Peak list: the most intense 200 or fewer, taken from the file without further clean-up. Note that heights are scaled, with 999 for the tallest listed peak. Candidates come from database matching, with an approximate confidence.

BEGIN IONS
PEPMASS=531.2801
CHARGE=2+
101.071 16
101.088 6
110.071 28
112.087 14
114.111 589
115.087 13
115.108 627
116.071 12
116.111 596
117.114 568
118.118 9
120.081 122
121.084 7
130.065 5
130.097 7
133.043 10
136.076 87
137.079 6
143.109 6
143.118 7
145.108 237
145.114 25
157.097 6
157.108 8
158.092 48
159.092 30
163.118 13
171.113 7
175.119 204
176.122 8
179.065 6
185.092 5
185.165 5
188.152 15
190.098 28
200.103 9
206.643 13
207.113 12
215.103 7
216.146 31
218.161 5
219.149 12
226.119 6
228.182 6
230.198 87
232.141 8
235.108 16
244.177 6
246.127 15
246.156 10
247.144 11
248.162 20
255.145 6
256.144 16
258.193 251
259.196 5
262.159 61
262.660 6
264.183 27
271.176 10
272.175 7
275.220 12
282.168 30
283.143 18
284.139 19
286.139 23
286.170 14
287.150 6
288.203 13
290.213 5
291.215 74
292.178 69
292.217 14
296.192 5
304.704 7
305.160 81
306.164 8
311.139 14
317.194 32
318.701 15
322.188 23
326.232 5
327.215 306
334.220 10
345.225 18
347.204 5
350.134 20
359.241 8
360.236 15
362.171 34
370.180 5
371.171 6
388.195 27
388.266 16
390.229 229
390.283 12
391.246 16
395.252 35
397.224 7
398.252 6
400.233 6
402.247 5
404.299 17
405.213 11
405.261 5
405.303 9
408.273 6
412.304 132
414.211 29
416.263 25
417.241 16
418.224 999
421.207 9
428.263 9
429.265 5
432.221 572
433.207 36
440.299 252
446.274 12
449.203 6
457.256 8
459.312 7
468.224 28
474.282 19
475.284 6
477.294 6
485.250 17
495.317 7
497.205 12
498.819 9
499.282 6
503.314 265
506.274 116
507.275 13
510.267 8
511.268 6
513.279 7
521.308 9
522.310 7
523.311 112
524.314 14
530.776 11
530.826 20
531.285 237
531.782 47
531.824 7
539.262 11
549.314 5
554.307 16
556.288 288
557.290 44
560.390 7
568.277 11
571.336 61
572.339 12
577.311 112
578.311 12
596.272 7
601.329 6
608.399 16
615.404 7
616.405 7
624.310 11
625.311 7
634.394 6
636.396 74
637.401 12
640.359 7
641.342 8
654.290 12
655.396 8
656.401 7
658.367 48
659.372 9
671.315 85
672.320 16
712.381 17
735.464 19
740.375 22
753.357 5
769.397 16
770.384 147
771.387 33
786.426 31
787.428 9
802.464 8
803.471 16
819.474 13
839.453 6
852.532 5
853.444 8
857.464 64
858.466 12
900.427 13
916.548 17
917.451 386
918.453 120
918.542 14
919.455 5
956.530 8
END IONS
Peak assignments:
175.119,y1 +R
322.188,y2 +F
485.250,y3 +Y
556.288,y4 +A
671.315,y5 +D
770.384,y6 +V
292.178,b1 +(itraq4)-F
391.246,b2 +V
506.274,b3 +D
577.311,b4 +A
740.375,b5 +Y
157.108,y1-18
158.092,y1-17
305.160,y2-17
468.224,y3-17
539.262,y4-17
654.290,y5-17
753.357,y6-17
264.183,a1
549.314,a4
712.381,a5
531.285,precursor^2
286.139,VDA internal
350.134,DAY internal
449.203,VDAY internal
497.205,DAYF internal
112.087,immonium R-17
120.081,immonium F
136.076,immonium Y
145.108,cleaved tag
114.111,reporter ion
115.108,reporter ion
116.111,reporter ion
117.114,reporter ion
118.118,reporter ion+i
121.084,immonium F+i
137.079,immonium Y+i
176.122,y1+i
306.164,y2-17+i
507.275,b3+i
531.782,precursor^2+i
557.290,y4+i
578.311,b4+i
672.320,y5+i
771.387,y6+i
Candidate sequences:
1) (itraq4)-FVDAYFR 0.99
Mods: an iTRAQ 4-plex tag on the N-terminus; Elemental formula: C49[13C]3H72N11[15N]O12; Error: -0.7 ppm; Share of listed intensity explained: 45%; Taxon: Mus musculus; Measured neutral mass: 1060.546 Da

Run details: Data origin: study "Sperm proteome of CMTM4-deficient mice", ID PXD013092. The specimen is from Mus musculus. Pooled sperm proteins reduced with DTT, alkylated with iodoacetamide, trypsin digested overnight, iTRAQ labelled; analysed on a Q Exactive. Experimental condition: material: sperm; itraq mix: Cmtm4 knockout and wild type. Digestion of the proteins employed trypsin. Source instrument: Q Exactive.